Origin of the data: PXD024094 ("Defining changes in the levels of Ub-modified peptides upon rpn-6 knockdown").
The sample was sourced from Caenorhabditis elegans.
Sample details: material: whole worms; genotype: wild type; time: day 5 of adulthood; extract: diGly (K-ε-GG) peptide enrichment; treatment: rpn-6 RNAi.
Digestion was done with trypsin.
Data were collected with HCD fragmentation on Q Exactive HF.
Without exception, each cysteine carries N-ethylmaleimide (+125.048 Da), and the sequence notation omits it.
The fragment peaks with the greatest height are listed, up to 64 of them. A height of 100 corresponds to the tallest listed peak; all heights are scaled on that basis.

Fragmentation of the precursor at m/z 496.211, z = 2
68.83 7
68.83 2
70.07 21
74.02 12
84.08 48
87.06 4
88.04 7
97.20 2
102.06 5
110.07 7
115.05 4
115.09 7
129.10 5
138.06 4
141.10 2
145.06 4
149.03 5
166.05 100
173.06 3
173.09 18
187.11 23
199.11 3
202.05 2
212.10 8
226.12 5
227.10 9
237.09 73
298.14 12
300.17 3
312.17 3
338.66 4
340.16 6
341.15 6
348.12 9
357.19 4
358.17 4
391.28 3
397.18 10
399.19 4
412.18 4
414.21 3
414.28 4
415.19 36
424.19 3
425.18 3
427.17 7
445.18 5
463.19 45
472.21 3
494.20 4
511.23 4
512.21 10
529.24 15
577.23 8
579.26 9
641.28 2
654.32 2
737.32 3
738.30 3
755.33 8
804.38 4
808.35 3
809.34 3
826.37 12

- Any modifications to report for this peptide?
  Yes: a diglycine remnant of ubiquitin on K3 and oxidation on M8.

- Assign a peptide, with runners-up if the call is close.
  DGK[+114.0429]NPEAM[+15.9949] (confidence 0.99)

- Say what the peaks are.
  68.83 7 ?
68.83 2 ?
70.07 21 imm P
74.02 12 ?
84.08 48 ?
87.06 4 imm N
88.04 7 a1
97.20 2 ?
102.06 5 imm E
110.07 7 ?
115.05 4 ?
115.09 7 ?
129.10 5 ?
138.06 4 ?
141.10 2 ?
145.06 4 a2
149.03 5 ?
166.05 100 y1
173.06 3 b2
173.09 18 y2-CH4SO
187.11 23 ?
199.11 3 internal PE-CO
202.05 2 ?
212.10 8 internal NP
226.12 5 ?
227.10 9 internal PE
237.09 73 y2
298.14 12 internal PEA
300.17 3 internal GK[+114.0429]
312.17 3 ?
338.66 4 ?
340.16 6 ?
341.15 6 internal NPE
348.12 9 y3-H2O
357.19 4 internal K[+114.0429]N
358.17 4 ?
391.28 3 ?
397.18 10 b3-H2O
399.19 4 y4-CH4SO
412.18 4 internal NPEA
414.21 3 internal GK[+114.0429]N
414.28 4 ?
415.19 36 b3
424.19 3 ?
425.18 3 ?
427.17 7 ?
445.18 5 y4-H2O
463.19 45 y4
472.21 3 ?
494.20 4 ?
511.23 4 b4-H2O
512.21 10 b4-NH3
529.24 15 b4
577.23 8 y5
579.26 9 ?
641.28 2 ?
654.32 2 ?
737.32 3 b6-H2O
738.30 3 b6-NH3
755.33 8 b6
804.38 4 ?
808.35 3 b7-H2O
809.34 3 b7-NH3
826.37 12 b7

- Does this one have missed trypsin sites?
  None present.

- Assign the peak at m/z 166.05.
  The peak at m/z 166.05 is the ion y1, which here means the last residue (M), charge 1+.

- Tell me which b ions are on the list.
  b2, b3, b4, b6 and b7.

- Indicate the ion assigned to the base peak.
  That's y1 at m/z 166.05, in other words the last residue (M), charge 1+.